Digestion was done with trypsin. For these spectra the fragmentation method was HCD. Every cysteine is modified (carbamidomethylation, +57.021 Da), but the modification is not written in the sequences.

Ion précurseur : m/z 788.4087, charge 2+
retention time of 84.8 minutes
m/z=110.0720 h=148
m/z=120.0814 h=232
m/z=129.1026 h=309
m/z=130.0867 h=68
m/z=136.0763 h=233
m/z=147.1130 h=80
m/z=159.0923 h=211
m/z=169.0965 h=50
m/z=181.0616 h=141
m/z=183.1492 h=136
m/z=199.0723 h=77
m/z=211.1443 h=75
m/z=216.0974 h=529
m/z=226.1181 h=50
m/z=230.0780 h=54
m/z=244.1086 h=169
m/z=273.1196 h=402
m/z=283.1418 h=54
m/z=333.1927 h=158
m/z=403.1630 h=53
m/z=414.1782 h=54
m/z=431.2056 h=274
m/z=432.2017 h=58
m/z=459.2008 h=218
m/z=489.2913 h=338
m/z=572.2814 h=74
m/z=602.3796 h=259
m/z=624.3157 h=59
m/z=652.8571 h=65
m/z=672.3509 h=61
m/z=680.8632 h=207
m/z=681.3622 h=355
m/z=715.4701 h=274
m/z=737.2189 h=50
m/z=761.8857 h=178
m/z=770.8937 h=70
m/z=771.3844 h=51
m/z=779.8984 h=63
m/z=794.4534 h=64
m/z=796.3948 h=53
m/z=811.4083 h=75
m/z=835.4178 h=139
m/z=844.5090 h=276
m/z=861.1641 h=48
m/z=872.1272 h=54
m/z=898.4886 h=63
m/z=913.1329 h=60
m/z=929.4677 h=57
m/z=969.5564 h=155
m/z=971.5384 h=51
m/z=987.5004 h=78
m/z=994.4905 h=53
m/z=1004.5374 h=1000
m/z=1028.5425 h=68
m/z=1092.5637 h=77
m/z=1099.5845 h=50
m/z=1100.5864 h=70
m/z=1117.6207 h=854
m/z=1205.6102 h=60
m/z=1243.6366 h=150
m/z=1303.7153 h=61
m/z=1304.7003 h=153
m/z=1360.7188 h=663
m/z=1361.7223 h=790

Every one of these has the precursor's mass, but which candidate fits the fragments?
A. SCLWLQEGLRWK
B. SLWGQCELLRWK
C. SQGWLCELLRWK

Choice C, SQGWLCELLRWK. The b and y ion matches total 5 for A, 9 for B and 16 for C.

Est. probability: 99%
Interpreted peaks: {"129.10": "y1-H2O", "130.09": "y1-NH3", "147.11": "y1", "159.09": "immonium W", "199.07": "b2-NH3", "216.10": "b2", "244.11": "int. GW", "273.12": "b3", "333.19": "y2", "403.16": "int. LCE", "431.21": "a4", "459.20": "b4", "489.29": "y3", "572.28": "b5", "602.38": "y4", "672.35": "y10-NH3^2", "680.86": "y10^2", "715.47": "y5", "779.90": "prec-NH3^2", "844.51": "y6", "987.50": "y7-NH3", "1004.54": "y7", "1100.59": "y8-NH3", "1117.62": "y8", "1243.64": "b10", "1303.72": "y9", "1360.72": "y10", "1361.72": "y10 M+1"}